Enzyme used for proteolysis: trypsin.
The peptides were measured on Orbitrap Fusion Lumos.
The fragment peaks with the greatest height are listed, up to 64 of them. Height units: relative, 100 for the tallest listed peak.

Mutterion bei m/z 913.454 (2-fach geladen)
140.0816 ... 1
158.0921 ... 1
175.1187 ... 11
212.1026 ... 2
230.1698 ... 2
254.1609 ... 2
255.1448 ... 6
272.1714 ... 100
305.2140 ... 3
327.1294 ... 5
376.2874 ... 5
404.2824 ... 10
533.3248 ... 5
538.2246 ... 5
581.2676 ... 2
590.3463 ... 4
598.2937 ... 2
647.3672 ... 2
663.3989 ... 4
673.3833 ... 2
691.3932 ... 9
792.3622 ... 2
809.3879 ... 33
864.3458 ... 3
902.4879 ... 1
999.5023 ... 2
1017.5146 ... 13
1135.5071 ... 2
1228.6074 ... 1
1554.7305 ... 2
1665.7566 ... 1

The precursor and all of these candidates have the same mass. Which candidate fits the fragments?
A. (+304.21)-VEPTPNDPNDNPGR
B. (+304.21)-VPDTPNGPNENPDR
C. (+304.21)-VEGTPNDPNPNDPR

Option C. Tally of matched b and y ions: 3 for A, 2 for B and 13 for C.

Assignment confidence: confident, 99%
Fragment annotation: [(158.09, "y1-NH3"), (175.12, "y1"), (212.10, "internal PN"), (254.16, "y2-H2O"), (255.14, "y2-NH3"), (272.17, "y2"), (305.21, "tag ion"), (327.13, "internal PND"), (376.29, "a1"), (404.28, "b1"), (533.32, "b2"), (538.22, "internal PNDPN"), (581.27, "y5-NH3"), (590.35, "b3"), (598.29, "y5"), (663.40, "a4"), (673.38, "b4-H2O"), (691.39, "b4"), (792.36, "y7-NH3"), (809.39, "y7"), (902.49, "b6"), (999.50, "b7-H2O"), (1017.51, "b7"), (1135.51, "y10"), (1228.61, "b9"), (1554.73, "b12")]